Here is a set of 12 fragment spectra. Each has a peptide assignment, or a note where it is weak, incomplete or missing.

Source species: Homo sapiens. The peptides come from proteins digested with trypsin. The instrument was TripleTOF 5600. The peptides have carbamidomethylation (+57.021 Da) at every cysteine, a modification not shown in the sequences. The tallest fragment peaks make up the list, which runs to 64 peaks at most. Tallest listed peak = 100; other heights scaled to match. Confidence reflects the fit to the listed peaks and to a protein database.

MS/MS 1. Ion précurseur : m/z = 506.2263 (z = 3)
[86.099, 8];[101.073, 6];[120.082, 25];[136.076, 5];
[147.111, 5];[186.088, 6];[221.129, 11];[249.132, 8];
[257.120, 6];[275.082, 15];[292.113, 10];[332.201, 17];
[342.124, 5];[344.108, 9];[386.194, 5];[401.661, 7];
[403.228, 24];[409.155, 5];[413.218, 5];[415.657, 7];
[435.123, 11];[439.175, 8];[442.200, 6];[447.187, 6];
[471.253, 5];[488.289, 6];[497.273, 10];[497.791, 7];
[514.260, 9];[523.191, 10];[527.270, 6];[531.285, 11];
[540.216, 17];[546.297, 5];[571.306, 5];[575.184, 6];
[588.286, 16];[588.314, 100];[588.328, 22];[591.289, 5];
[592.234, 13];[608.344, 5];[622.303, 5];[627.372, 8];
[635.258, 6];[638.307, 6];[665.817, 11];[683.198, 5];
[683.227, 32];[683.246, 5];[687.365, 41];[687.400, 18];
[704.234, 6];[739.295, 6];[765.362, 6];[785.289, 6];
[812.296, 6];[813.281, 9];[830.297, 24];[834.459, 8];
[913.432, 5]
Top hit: TFCNCFVGQAGQK (high, 99%)
Mass error: -1.8 ppm
Measured neutral mass: 1515.657 Da
Residues the ladder does not order: T1-C3, A10-Q12
Ion assignments: 147.111 y1, 403.228 y4, 531.285 y5, 588.314 y6, 687.365 y7, 834.459 y8, 409.155 b3, 523.191 b4, 683.227 b5, 830.297 b6, 514.260 y5-NH3, 812.296 b6-H2O, 813.281 b6-NH3, 221.129 a2, 186.088 int GQ, 275.082 int CN, 120.082 Imm-F

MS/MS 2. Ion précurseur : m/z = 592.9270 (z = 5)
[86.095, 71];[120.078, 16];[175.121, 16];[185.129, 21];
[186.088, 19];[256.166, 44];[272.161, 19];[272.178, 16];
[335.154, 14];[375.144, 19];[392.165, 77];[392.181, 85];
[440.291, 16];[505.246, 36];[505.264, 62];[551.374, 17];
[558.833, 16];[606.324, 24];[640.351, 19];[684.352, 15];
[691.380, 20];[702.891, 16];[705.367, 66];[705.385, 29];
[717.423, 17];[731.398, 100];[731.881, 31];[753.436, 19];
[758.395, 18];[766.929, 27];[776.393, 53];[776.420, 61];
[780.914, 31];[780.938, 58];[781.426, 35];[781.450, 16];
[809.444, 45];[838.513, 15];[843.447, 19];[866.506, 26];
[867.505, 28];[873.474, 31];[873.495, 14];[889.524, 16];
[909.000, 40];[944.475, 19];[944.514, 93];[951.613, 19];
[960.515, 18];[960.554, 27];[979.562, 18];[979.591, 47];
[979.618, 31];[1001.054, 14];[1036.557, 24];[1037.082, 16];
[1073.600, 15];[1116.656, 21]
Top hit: VRPGETLLIHSGSGGVGQAAIAIALSLGCR (high, 99%)
Mass error: -1.3 ppm
Measured neutral mass: 2959.599 Da
Residues the ladder does not order: V1-T6, S11-G14, L25-S26
Ion assignments: 175.121 y1, 335.154 y2, 392.165 y3, 505.264 y4, 705.367 y6, 776.420 y7, 960.515 y9, 1073.600 y10, 640.351 b6, 753.436 b7, 866.506 b8, 979.591 b9, 1116.656 b10, 558.833 b10++, 702.891 b14++, 731.398 b15++, 780.938 b16++, 809.444 b17++, 873.474 b18++, 909.000 b19++, 606.324 b19+++, 944.514 b20++, 1001.054 b21++, 1036.557 b22++, 691.380 b22+++, 375.144 y3-NH3, 758.395 y7-H2O, 120.078 b2-NH3++, 185.129 int AI, 186.088 int GQ, 256.166 int AAI, 272.161 int ALS, 86.095 Imm-L/I, 867.505 b8 isotope

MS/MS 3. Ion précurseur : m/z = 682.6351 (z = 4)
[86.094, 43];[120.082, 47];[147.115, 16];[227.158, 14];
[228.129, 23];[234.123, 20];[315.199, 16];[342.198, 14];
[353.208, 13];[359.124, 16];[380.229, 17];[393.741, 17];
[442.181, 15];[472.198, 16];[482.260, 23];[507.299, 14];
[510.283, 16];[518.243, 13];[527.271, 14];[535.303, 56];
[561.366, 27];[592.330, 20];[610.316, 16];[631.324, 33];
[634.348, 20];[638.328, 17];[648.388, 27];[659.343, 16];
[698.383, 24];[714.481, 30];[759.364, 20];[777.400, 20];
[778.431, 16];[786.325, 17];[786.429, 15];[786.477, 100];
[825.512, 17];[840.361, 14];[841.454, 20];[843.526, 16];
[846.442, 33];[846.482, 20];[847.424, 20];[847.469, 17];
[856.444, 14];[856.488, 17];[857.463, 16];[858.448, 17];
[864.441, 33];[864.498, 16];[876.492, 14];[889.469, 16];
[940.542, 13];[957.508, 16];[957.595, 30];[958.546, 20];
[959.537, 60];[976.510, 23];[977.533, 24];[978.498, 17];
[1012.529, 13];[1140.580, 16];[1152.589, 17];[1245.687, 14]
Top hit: NLVHAIESLPGSGPLTALDQDLLLLK (fairly high, 90%)
Mass error: -3.9 ppm
Measured neutral mass: 2726.511 Da
Residues the ladder does not order: N1-A5, E7-S8, P10-G13, P14-Q20, D21-L25
Ion assignments: 147.115 y1, 714.481 y6, 535.303 b5, 648.388 b6, 864.441 b8, 977.533 b9, 638.328 b13++, 825.512 y7-NH3, 940.542 y8-NH3, 846.442 b8-H2O, 847.424 b8-NH3, 959.537 b9-H2O, 359.124 int DQD, 86.094 Imm-L/I

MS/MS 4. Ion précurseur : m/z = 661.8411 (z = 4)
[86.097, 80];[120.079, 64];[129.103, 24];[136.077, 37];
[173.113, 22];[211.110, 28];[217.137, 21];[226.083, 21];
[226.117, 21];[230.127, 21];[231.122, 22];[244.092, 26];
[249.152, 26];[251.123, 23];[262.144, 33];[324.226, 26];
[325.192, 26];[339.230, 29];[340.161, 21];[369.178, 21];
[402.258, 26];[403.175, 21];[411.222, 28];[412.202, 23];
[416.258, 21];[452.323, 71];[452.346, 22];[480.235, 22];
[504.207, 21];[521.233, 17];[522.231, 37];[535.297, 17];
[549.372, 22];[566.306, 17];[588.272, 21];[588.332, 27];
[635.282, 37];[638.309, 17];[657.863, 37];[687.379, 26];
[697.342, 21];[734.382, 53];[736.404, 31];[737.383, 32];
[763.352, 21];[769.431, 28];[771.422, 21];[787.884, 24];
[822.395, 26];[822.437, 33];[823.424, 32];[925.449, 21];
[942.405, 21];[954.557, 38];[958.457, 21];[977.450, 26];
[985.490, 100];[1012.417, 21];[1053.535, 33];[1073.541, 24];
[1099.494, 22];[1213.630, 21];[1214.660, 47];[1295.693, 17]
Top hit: KPLIPFEEFINEPLNEVLEMDK (fairly high, 90%)
Mass error: -5.8 ppm
Measured neutral mass: 2643.335 Da
Residues the ladder does not order: K1-I4, F6-I10, N11-L14, N15-E16, V17-L18, E19-M20, D21-K22
Ion assignments: 262.144 y2, 522.231 y4, 734.382 y6, 977.450 y8, 452.323 b4, 549.372 b5, 1214.660 b10, 129.103 y1-H2O, 504.207 y4-H2O, 480.235 y8-H2O++, 324.226 int PLI, 86.097 Imm-L/I, 120.079 Imm-F

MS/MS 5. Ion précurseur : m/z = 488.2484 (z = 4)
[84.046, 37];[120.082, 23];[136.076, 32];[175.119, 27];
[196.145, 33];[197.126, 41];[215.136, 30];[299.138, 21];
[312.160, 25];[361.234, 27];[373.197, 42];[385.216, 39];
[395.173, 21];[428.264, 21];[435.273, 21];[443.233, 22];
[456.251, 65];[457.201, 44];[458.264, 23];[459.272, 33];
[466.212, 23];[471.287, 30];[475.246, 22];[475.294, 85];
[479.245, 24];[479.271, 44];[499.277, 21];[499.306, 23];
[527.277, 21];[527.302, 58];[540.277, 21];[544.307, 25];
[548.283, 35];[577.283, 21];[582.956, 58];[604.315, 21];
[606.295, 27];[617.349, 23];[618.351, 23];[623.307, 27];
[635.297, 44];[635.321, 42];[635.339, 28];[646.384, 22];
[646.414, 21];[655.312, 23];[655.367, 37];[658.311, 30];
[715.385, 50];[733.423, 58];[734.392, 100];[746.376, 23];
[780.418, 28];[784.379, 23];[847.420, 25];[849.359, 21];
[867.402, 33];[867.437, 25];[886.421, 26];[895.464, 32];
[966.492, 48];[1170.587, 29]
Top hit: RVEAAQETVADYQQTIK (high, 99%)
Mass error: -10.7 ppm
Measured neutral mass: 1948.964 Da
Residues the ladder does not order: R1-E3, Q6-E7, Q13-K17
Ion assignments: 617.349 y5, 780.418 y6, 895.464 y7, 966.492 y8, 385.216 b3, 456.251 b4, 527.302 b5, 784.379 b7, 443.233 b8++, 1170.587 b11, 471.287 y4-H2O, 867.437 b8-H2O, 577.283 b11-NH3++, 658.311 b12-H2O++, 136.076 Imm-Y

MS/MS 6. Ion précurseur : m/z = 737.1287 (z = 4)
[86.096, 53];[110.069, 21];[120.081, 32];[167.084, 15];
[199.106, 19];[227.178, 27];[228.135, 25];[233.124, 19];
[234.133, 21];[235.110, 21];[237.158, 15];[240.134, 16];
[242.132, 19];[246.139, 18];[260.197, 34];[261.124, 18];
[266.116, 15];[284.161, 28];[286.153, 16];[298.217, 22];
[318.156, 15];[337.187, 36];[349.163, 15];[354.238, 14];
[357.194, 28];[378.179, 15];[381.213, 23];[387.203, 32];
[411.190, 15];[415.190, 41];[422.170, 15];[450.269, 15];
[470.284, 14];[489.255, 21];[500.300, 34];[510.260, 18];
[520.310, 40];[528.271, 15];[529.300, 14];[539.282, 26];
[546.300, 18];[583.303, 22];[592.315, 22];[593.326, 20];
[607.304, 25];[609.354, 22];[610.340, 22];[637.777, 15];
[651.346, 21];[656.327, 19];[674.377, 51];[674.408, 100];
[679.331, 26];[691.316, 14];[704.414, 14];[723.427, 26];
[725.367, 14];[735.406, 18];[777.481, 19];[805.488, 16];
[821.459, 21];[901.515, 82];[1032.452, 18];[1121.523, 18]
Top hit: QVQGPVLVEDTCLCFNALGGLPGPYIK (low, 60%) / other (low, 40%)
Measured neutral mass: 2944.486 Da
Ion assignments: 260.197 y2, 520.310 y4, 674.377 y6, 901.515 y9, 228.135 b2, 510.260 b5, 592.315 b6-NH3, 704.414 b7-H2O, 86.096 Imm-L/I, 120.081 Imm-F

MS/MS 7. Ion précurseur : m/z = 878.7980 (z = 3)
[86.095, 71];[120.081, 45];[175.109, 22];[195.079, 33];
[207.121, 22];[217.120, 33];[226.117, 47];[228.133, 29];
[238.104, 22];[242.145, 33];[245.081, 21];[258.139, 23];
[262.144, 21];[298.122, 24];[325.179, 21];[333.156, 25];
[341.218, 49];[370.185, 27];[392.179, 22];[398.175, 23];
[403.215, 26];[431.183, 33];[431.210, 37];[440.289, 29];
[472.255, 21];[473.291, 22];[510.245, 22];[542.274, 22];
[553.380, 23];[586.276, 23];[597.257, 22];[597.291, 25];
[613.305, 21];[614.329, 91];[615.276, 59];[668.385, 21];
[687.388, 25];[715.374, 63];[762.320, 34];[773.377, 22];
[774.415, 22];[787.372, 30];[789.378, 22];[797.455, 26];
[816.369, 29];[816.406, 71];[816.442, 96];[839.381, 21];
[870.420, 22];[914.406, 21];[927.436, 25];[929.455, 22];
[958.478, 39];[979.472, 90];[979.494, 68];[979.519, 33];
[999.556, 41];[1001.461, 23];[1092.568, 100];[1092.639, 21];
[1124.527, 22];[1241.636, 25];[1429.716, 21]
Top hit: IVLQVDFPSPAFDIIYTTPQVDR (fairly high, 90%)
Mass error: -0.7 ppm
Measured neutral mass: 2633.372 Da
Residues the ladder does not order: I1-V5, F7-S9, P10-D13, P19-R23
Ion assignments: 614.329 y5, 715.374 y6, 816.406 y7, 979.494 y8, 1092.568 y9, 553.380 b5, 668.385 b6, 999.556 b9, 1429.716 b13, 597.291 y5-NH3, 797.455 b7-H2O, 341.218 int VLQ, 440.289 int VLQV, 615.276 int PSPAFD, 86.095 Imm-L/I, 120.081 Imm-F

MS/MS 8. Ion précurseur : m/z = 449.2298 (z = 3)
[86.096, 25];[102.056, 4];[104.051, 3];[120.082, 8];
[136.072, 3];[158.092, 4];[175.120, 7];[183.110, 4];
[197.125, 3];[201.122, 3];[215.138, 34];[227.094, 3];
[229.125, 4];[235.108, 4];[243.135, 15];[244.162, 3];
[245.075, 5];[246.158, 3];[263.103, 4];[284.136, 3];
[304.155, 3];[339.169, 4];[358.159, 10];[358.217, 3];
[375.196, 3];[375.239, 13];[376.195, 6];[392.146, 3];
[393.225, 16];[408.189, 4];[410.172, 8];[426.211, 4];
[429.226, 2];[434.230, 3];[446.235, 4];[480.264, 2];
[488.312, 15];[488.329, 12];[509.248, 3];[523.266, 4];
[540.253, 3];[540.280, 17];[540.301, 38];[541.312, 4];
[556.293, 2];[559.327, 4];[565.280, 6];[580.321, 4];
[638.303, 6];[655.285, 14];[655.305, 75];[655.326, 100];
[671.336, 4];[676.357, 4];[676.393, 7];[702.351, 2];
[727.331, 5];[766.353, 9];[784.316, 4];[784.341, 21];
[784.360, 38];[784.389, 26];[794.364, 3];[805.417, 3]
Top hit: EVQSPEGMISLR (fairly high, 90%)
Mass error: -2.4 ppm
Measured neutral mass: 1344.668 Da
Residues the ladder does not order: E1-P5, S10-L11
Ion assignments: 175.120 y1, 375.239 y3, 488.312 y4, 676.393 y6, 805.417 y7, 727.331 b7, 158.092 y1-NH3, 358.217 y3-NH3, 339.169 b3-H2O, 102.056 a1, 201.122 a2, 86.096 Imm-L/I, 104.051 Imm-M

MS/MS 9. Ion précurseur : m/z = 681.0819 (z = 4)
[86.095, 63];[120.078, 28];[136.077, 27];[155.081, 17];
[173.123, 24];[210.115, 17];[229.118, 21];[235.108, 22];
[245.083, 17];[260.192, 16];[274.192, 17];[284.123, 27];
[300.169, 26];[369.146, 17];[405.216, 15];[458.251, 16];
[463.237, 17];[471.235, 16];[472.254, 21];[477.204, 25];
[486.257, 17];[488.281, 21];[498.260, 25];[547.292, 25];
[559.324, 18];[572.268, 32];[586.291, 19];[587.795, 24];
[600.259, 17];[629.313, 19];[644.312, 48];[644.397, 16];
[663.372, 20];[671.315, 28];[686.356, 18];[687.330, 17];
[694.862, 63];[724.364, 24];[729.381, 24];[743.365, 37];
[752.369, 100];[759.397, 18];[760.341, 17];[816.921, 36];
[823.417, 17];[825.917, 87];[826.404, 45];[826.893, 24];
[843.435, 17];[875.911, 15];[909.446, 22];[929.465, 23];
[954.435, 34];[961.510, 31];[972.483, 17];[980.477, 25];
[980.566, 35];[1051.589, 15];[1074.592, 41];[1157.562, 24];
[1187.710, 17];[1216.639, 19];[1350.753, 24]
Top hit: WQQEVAETVFDTINAETDRLEAR (fairly high, 90%)
Mass error: -2.1 ppm
Measured neutral mass: 2720.298 Da
Residues the ladder does not order: W1-V5, A6-V9, T12-I13, N14-T17, D18-R19, L20-R23
Ion assignments: 488.281 y4, 759.397 y6, 587.795 y10++, 694.862 y12++, 752.369 y13++, 825.917 y14++, 671.315 b5, 843.435 y7-NH3, 972.483 y8-NH3, 486.257 y8-H2O++, 1157.562 y10-NH3, 686.356 y12-NH3++, 743.365 y13-H2O++, 954.435 b8-H2O, 86.095 Imm-L/I, 120.078 Imm-F

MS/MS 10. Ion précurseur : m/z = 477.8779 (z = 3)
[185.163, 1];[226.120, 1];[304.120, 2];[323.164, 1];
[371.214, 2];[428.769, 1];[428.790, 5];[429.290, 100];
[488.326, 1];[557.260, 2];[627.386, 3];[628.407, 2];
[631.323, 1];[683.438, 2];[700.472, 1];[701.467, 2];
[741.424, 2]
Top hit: TSDVNETQPPQSE (low, 60%) / other (low, 40%)
Measured neutral mass: 1430.612 Da
Ion assignments: 557.260 y5, 304.120 b3

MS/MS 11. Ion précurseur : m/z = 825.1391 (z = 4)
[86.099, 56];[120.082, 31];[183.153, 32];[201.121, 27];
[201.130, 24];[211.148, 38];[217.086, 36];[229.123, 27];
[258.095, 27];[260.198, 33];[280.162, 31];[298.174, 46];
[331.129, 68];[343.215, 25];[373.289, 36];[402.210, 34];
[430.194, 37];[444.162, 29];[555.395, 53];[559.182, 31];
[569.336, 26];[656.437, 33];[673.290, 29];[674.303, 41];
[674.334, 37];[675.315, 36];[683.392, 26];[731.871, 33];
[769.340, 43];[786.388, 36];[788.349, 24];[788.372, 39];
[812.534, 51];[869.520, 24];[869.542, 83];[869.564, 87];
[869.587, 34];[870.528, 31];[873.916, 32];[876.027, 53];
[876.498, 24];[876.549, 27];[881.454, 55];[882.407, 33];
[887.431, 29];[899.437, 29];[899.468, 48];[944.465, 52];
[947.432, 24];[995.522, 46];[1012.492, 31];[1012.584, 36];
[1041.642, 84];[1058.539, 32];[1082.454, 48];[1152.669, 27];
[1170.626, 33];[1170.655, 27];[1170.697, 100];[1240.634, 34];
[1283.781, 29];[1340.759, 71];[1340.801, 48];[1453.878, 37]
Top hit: PCGEDWLSHPLGIVQGFFAQNGVNPDWEK (fairly high, 90%)
Mass error: -2.3 ppm
Measured neutral mass: 3296.527 Da
Residues the ladder does not order: P1-C2, G3-E4, W6-H9, P10-G12, I13-G16, F17-N21, P25-K29
Ion assignments: 674.303 y5, 788.349 y6, 887.431 y7, 944.465 y8, 258.095 b2, 444.162 b4, 559.182 b5, 1082.454 b9, 675.315 b12++, 873.916 b16++, 1012.492 b18-NH3++, 86.099 Imm-L/I, 120.082 Imm-F

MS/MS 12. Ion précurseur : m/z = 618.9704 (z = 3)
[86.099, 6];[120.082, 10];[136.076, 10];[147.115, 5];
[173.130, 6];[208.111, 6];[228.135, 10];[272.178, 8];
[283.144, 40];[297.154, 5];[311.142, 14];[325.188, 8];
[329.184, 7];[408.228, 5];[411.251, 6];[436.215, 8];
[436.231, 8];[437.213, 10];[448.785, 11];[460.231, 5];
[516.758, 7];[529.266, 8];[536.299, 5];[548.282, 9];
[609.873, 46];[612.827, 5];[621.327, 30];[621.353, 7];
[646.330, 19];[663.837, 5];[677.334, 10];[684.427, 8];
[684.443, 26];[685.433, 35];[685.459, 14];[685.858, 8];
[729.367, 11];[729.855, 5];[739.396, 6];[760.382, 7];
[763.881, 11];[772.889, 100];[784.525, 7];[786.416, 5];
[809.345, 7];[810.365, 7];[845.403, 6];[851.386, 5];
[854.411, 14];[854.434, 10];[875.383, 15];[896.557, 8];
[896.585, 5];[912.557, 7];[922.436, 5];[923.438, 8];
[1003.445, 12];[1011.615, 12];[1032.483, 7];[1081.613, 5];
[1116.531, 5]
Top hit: TVQAEPLIQDNPECLK (fairly high, 90%)
Mass error: -16.1 ppm
Measured neutral mass: 1853.889 Da
Residues the ladder does not order: T1-Q3, A4-E5, P6-L7, D10-N11, P12-L15
Ion assignments: 147.115 y1, 646.330 y5, 875.383 y7, 1003.445 y8, 1116.531 y9, 663.837 y11++, 763.881 y13++, 329.184 b3, 529.266 b5, 739.396 b7, 173.130 a2, 86.099 Imm-L/I